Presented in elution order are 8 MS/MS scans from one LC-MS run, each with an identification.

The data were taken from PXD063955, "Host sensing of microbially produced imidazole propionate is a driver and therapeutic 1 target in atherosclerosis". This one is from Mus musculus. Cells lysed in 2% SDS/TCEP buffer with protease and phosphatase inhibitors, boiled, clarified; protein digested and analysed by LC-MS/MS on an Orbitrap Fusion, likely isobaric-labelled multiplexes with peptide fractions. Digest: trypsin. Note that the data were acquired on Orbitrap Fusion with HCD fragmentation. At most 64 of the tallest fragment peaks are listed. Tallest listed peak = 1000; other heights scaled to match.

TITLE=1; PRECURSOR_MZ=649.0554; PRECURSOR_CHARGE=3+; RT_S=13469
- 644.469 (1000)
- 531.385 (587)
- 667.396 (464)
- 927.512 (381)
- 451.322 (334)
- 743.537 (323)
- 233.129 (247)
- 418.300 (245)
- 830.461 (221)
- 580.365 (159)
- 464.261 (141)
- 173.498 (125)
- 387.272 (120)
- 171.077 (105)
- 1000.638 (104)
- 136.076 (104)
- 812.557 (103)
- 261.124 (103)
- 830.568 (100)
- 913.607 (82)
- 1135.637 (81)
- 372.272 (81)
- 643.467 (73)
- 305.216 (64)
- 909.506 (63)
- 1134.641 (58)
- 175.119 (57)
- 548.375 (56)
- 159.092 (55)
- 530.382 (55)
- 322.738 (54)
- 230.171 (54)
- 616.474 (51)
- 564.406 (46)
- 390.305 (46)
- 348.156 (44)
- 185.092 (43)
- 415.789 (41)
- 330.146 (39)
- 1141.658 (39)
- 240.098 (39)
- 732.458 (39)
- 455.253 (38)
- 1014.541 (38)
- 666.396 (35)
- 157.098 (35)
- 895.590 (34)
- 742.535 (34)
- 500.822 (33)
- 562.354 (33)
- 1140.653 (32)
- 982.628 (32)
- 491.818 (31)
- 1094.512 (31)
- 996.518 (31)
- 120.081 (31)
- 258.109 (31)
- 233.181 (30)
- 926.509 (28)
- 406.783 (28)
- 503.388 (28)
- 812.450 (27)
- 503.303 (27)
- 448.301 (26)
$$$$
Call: [TMTpro]-LLIVSTSPYSEK[TMTpro], 0.99
Modifications: a TMTpro tag on the N-terminus and a TMTpro tag on K12 | Calculated mass: 1944.1429 Da | Cleavages seen: 11 of 11 | From protein: RuvB-like 2 (Ruvbl2, Q9WTM5) | Residues the ladder does not order: none
Assigned peaks: y1 at 451.322 | y2 at 580.365 | y3 at 667.396 | y4 at 830.461 | y5 at 927.512 | y5++ at 464.261 | y6 at 1014.541 | b1 at 418.300 | b2 at 531.385 | b3 at 644.469 | b4 at 743.537 | b5 at 830.568 | y2-H2O at 562.354 | y4-H2O at 812.450 | y5-H2O at 909.506 | y5-H2O++ at 455.253 | b5-H2O at 812.557 | b6-H2O at 913.607 | b7-H2O at 1000.638 | a1 at 390.305 | a2 at 503.388 | a3 at 616.474 | int SP-CO at 157.098 | int SP at 185.092 | int PY-CO at 233.129 | int PY at 261.124 | int SPY-H2O at 330.146 | int SPY at 348.156 | imm. Y at 136.076 | intact tag at 305.216

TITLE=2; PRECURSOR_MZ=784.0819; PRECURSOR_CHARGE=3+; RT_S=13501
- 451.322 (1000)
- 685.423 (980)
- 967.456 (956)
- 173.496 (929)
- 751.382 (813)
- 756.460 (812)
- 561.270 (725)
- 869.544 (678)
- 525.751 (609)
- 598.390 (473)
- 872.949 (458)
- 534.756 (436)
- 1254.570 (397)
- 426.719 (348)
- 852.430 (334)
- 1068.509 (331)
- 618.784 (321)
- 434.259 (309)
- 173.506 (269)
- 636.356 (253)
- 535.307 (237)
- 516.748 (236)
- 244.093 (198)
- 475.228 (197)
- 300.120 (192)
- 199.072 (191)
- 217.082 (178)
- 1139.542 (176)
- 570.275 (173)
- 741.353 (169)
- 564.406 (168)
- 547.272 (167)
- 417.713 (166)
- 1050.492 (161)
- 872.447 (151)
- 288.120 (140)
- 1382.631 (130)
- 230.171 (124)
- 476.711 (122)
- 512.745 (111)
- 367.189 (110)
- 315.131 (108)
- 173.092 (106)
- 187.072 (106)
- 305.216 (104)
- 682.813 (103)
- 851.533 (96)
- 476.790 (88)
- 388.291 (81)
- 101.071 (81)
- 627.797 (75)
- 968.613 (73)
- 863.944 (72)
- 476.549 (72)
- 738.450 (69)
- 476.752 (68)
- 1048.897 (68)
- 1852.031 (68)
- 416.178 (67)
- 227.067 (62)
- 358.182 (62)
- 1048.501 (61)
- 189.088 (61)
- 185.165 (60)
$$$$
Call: [TMTpro]-ETTDTDTADQVIASFK[TMTpro], 0.99
Modifications: a TMTpro tag on the N-terminus and a TMTpro tag on K16 | Calculated mass: 2349.2197 Da | Cleavages seen: 15 of 15 | From protein: Alpha-actinin-4 (Actn4, P57780) | Residues the ladder does not order: none
Assigned peaks: y1 at 451.322 | y2 at 598.390 | y3 at 685.423 | y4 at 756.460 | y5 at 869.544 | y6 at 968.613 | b1 at 434.259 | b2 at 535.307 | b3 at 636.356 | b4 at 751.382 | b5 at 852.430 | b6 at 967.456 | b7 at 1068.509 | b8 at 1139.542 | b9 at 1254.570 | b10 at 1382.631 | y4-H2O at 738.450 | y5-H2O at 851.533 | b7-H2O at 1050.492 | int TA at 173.092 | int AD at 187.072 | int TD-CO at 189.088 | int TD-H2O at 199.072 | int TD at 217.082 | int DQ at 244.093 | int DTA at 288.120 | int ADQ at 315.131 | int TADQ at 416.178 | imm. Q at 101.071 | intact tag at 305.216

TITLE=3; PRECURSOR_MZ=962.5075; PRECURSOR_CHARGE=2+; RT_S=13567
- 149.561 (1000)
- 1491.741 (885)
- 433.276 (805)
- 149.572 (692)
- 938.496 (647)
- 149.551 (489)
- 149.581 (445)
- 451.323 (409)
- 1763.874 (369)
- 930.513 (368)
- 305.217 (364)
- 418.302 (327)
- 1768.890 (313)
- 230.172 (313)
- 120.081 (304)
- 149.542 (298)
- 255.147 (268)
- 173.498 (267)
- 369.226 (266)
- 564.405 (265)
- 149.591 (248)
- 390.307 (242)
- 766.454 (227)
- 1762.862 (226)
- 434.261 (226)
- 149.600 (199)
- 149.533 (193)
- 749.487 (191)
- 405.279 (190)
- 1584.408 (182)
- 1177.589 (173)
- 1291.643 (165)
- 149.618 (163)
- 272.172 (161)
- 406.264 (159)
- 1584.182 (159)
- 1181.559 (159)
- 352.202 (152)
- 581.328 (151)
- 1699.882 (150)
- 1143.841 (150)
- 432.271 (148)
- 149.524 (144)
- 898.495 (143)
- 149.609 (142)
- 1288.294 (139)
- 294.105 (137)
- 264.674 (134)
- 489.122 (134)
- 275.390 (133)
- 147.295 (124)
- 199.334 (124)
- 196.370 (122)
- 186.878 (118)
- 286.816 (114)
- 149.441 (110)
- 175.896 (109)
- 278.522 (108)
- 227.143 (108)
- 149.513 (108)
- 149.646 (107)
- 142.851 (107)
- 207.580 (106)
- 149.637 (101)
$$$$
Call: [TMTpro]-QPNVQDFQFFPPR, 0.90
Modifications: a TMTpro tag on the N-terminus | Calculated mass: 1922.9964 Da | Cleavages seen: 5 of 12 | Residues the ladder does not order: P2-V4, Q5-D6, F7-F10, P12-R13
Assigned peaks: y2 at 272.172 | y3 at 369.226 | y7 at 938.496 | y9 at 1181.559 | y12 at 1491.741 | b1 at 433.276 | y2-NH3 at 255.147 | y3-NH3 at 352.202 | a1 at 405.279 | imm. F at 120.081 | intact tag at 305.217

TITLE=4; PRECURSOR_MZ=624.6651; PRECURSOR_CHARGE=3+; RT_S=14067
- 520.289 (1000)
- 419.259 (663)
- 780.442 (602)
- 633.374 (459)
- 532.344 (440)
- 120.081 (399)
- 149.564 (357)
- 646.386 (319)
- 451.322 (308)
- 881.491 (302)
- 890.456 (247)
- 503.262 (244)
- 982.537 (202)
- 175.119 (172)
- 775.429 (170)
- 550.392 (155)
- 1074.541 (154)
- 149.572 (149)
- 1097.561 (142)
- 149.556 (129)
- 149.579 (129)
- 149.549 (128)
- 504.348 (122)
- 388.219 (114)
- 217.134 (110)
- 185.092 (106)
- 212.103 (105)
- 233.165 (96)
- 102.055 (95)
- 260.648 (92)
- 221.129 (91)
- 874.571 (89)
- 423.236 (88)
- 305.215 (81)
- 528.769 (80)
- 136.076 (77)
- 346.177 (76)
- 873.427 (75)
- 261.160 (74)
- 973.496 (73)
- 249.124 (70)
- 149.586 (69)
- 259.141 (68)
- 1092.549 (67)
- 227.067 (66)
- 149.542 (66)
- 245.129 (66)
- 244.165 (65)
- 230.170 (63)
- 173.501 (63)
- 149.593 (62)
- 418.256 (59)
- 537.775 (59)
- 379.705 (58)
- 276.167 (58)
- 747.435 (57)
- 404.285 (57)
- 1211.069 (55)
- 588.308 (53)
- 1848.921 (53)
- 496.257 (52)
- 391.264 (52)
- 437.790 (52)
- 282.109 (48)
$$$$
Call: [TMTpro]-NLNEDTTFLPFTR, 0.99
Modifications: a TMTpro tag on the N-terminus | Calculated mass: 1870.9750 Da | Cleavages seen: 12 of 12 | From protein: Thimet oligopeptidase (Thop1, Q8C1A5) | Residues the ladder does not order: none
Assigned peaks: y1 at 175.119 | y2 at 276.167 | y3 at 423.236 | y4 at 520.289 | y4++ at 260.648 | y5 at 633.374 | y6 at 780.442 | y7 at 881.491 | y8 at 982.537 | y9 at 1097.561 | b1 at 419.259 | b2 at 532.344 | b3 at 646.386 | b4 at 775.429 | b5 at 890.456 | b7 at 1092.549 | y2-NH3 at 259.141 | y4-NH3 at 503.262 | b5-NH3 at 873.427 | b6-H2O at 973.496 | b7-H2O at 1074.541 | a1 at 391.264 | a2 at 504.348 | a4 at 747.435 | int PF-CO at 217.134 | int TF-CO at 221.129 | int FL-CO at 233.165 | int PF at 245.129 | int TF at 249.124 | int FL at 261.160 | int PFT at 346.177 | imm. E at 102.055 | imm. F at 120.081 | intact tag at 305.215

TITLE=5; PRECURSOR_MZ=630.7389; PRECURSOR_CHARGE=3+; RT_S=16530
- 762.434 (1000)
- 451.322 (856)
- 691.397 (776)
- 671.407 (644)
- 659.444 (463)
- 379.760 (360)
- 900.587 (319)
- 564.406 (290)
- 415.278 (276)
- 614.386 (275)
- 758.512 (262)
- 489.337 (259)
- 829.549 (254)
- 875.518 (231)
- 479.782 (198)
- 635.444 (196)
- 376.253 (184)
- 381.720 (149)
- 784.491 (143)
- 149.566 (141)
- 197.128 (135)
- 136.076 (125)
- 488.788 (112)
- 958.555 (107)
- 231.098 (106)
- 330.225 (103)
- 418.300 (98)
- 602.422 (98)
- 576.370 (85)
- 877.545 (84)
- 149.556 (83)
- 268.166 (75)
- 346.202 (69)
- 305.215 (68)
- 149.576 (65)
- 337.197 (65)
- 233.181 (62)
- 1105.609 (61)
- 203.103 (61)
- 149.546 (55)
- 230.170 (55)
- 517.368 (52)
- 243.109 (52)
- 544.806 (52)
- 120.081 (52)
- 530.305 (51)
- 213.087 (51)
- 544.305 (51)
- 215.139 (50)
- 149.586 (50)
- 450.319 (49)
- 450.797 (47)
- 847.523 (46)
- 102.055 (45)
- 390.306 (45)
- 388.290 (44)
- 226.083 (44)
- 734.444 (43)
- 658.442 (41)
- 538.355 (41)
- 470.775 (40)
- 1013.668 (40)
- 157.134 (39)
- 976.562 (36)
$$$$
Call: [TMTpro]-IALGVAAINQAIK[TMTpro], 0.99
Modifications: a TMTpro tag on the N-terminus and a TMTpro tag on K13 | Calculated mass: 1889.1959 Da | Cleavages seen: 11 of 12 | From protein: IQ motif containing GTPase activating protein 3 (Iqgap3, F8VQ29) | Residues the ladder does not order: N9-Q10
Assigned peaks: y1 at 451.322 | y2 at 564.406 | y3 at 635.444 | y5 at 877.545 | b1 at 418.300 | b2 at 489.337 | b3 at 602.422 | b4 at 659.444 | b5 at 758.512 | b6 at 829.549 | b7 at 900.587 | b8 at 1013.668 | a1 at 390.306 | intact tag at 305.215
Looks chimeric with: [TMTpro]-ALSDALTELGYK[TMTpro] [z=3] - b3 at 576.370 | y2 at 614.386 | y3 at 671.407 | b4 at 691.397 | b5 at 762.434 | y4 at 784.491 | b6 at 875.518 | b7 at 976.562 | b8 at 1105.609

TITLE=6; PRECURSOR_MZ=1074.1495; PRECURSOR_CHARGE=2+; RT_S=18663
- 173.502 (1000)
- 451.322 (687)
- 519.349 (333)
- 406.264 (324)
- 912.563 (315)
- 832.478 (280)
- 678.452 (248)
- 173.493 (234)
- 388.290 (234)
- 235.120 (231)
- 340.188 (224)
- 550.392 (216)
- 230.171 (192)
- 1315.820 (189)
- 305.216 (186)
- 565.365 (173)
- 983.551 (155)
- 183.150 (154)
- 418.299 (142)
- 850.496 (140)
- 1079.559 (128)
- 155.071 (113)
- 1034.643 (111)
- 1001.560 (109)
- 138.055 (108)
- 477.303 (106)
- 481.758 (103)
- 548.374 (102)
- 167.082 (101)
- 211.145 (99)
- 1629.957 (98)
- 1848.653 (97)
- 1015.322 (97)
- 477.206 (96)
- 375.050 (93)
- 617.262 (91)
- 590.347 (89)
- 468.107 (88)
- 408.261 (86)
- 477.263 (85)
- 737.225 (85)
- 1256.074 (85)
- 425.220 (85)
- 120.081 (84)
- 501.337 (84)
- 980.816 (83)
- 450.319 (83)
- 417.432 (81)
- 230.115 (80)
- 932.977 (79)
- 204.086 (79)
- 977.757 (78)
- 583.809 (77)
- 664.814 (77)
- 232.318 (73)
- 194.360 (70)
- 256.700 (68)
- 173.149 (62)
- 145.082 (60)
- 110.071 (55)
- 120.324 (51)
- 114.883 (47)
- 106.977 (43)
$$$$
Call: [TMTpro]-TLPSEPALLEELVK[TMTpro], 0.90
Modifications: a TMTpro tag on the N-terminus and a TMTpro tag on K14 | Calculated mass: 2146.2746 Da | Cleavages seen: 6 of 13 | From protein: WD repeat domain 36 (Wdr36, Q3TAQ9) | Residues the ladder does not order: P3-E5, P6-L8, L9-L12
Assigned peaks: y1 at 451.322 | y2 at 550.392 | y6 at 1034.643 | y9 at 1315.820 | b1 at 406.264 | b2 at 519.349 | b5 at 832.478 | y7-H2O++ at 565.365 | b2-H2O at 501.337 | intact tag at 305.216

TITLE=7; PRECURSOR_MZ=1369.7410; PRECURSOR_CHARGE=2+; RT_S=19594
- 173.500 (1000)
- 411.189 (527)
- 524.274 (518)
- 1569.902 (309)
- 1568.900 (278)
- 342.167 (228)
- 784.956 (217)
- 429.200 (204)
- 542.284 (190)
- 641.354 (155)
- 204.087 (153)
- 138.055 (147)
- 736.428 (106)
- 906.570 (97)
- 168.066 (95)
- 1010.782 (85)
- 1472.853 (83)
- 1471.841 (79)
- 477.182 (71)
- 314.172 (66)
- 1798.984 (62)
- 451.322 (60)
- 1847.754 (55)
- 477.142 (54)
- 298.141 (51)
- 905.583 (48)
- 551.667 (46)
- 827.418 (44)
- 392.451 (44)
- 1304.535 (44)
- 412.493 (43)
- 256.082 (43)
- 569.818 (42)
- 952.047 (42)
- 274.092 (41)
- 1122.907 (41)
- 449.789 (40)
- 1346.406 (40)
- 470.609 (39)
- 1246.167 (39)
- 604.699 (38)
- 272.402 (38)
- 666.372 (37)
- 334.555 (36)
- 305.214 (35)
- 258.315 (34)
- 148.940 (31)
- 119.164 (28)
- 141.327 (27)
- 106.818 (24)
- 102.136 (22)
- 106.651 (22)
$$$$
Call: [Acetyl]-ADLSLVDALTEPPPEIEGEIK[TMTpro]R, 0.90
Modifications: acetylation on the N-terminus and a TMTpro tag on K21 | Calculated mass: 2737.4710 Da | Cleavages seen: 9 of 21 | From protein: Microtubule-associated protein 4 (Map4, P27546) | Residues the ladder does not order: A1-L3, D7-A8, T10-E11, P13-E17, G18-R22
Assigned peaks: y5 at 906.570 | y10 at 1471.841 | y11 at 1568.900 | y11++ at 784.956 | y13 at 1798.984 | b3 at 342.167 | b4 at 429.200 | b5 at 542.284 | b6 at 641.354 | b8 at 827.418 | b4-H2O at 411.189 | b5-H2O at 524.274 | a3 at 314.172 | intact tag at 305.214 | y10 M+1 at 1472.853 | y11 M+1 at 1569.902

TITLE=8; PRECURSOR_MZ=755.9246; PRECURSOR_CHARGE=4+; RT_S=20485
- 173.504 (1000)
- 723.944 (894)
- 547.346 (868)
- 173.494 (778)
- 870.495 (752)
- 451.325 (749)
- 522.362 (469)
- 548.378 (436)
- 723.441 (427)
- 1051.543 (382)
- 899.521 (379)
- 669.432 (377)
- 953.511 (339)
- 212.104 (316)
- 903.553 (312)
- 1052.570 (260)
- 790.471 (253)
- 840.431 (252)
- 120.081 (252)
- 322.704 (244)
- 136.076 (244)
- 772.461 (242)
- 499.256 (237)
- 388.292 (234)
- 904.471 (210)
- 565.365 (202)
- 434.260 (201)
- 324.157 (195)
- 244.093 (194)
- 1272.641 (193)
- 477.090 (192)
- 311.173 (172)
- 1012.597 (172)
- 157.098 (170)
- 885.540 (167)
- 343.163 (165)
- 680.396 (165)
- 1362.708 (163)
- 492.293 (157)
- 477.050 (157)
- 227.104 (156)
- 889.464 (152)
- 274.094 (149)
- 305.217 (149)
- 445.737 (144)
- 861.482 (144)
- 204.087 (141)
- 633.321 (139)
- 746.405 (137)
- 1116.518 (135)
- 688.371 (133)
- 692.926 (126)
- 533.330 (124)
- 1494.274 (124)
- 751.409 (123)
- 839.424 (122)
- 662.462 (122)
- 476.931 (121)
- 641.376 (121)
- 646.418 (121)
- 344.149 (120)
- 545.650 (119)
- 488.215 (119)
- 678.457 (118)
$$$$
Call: [TMTpro]-EIPPELANLPSLNYLVLC[Carbamidomethyl]DNK[TMTpro], 0.90
Modifications: a TMTpro tag on the N-terminus, carbamidomethylation on C18 and a TMTpro tag on K21 | Calculated mass: 3019.6549 Da | Cleavages seen: 9 of 20 | From protein: Leucine-rich repeat-containing protein 58 (Lrrc58, Q3UGP9) | Residues the ladder does not order: P3-E5, L6-L15
Assigned peaks: y1 at 451.325 | y2 at 565.365 | y3 at 680.396 | y4 at 840.431 | y5 at 953.511 | y6 at 1052.570 | b1 at 434.260 | b2 at 547.346 | b5 at 870.495 | y12-H2O++ at 861.482 | b4-H2O at 723.441 | int PPE at 324.157 | int PSLNYL at 688.371 | imm. Y at 136.076 | intact tag at 305.217